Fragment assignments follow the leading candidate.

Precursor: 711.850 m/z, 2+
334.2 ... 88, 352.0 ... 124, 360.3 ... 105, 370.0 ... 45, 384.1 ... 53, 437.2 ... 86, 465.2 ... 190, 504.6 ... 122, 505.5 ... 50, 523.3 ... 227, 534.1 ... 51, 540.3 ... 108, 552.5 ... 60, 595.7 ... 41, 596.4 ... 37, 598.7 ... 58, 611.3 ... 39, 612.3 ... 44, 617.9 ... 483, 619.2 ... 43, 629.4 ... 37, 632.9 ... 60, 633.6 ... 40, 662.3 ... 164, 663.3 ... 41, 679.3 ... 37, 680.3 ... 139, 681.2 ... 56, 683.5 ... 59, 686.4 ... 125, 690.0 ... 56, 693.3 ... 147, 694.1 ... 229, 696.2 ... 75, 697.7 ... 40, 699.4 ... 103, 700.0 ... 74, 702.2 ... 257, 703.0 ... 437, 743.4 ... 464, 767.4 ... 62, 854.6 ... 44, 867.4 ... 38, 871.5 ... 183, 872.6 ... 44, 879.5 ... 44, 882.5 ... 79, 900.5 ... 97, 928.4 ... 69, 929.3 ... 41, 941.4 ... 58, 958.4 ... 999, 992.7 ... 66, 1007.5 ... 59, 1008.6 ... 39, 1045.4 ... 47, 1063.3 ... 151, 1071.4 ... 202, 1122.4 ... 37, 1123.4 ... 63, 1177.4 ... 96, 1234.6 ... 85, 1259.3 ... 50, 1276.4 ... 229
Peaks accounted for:
| m/z | ion |
|---|---|
| 360.3 | y3 +NVK |
| 523.3 | y4 +Y |
| 686.4 | y5 +Y |
| 743.4 | y6 +G |
| 871.5 | y7 +Q |
| 958.4 | y8 +S |
| 1071.4 | y9 +I |
| 1234.6 | y10 +Y |
| 617.9 | y10++ |
| 352.0 | b3 +STY |
| 465.2 | b4 +I |
| 680.3 | b6 +SQ |
| 900.5 | b8 +GY |
| 1063.3 | b9 +Y |
| 1177.4 | b10 +N |
| 1276.4 | b11 +V |
| 941.4 | y8-NH3 |
| 334.2 | b3-H2O |
| 534.1 | b5-H2O |
| 662.3 | b6-H2O |
| 882.5 | b8-H2O |
| 1045.4 | b9-H2O |
| 437.2 | a4 |
| 703.0 | p-H2O++ |
| 681.2 | b6 isotope |
| 872.6 | y7 isotope |
Peptide candidates:
  STYISQGYYNVK | 0.99
Molecular formula: C65H95N15O21
Theoretical neutral mass: 1421.6827 Da
Intensity explained: 66%
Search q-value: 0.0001
Neutral mass: 1421.685 Da
Order not fixed by the main ion series: S1-T2

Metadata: Species listed for the study: Bathymodiolus thermophilus and Bathymodiolus azoricus. Recorded for this sample: material: gill tissue. Enzymatic digestion was performed using trypsin. Fragment masses are of low resolution, good to about 0.5 m/z.